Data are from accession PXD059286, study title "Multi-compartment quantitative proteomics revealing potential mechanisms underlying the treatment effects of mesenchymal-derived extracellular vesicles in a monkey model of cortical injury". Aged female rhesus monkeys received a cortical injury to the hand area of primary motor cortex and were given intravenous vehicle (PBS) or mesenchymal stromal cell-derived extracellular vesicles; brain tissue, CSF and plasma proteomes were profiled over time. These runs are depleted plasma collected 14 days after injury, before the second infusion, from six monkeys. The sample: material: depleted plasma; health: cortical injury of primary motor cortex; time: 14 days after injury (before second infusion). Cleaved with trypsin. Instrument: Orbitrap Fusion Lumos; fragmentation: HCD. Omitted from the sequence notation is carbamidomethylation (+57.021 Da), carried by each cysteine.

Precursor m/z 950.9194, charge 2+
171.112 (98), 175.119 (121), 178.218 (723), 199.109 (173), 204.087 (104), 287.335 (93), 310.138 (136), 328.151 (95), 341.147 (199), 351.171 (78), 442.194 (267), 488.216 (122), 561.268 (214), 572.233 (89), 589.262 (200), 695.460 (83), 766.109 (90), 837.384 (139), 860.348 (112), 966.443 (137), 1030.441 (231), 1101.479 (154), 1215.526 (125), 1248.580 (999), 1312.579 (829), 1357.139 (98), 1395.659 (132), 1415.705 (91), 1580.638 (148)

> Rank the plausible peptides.
TPENFPNAGLTM(ox)NYCR
How sure: confident

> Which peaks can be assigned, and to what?
  171.112 a2
  175.119 y1
  199.109 b2
  310.138 b3-H2O
  328.151 b3
  341.147 internal PEN
  442.194 b4
  488.216 internal PENF
  561.268 a5
  572.233 b5-NH3
  589.262 b5
  860.348 y6
  966.443 y8-CH4SO
  1030.441 y8
  1101.479 y9
  1215.526 y10
  1248.580 y11-CH4SO
  1312.579 y11
  1395.659 y12-CH4SO

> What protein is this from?
Plasminogen (PLG, P12545), residues 412 to 427.

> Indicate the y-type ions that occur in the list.
y1, y6, y8, y9, y10 and y11.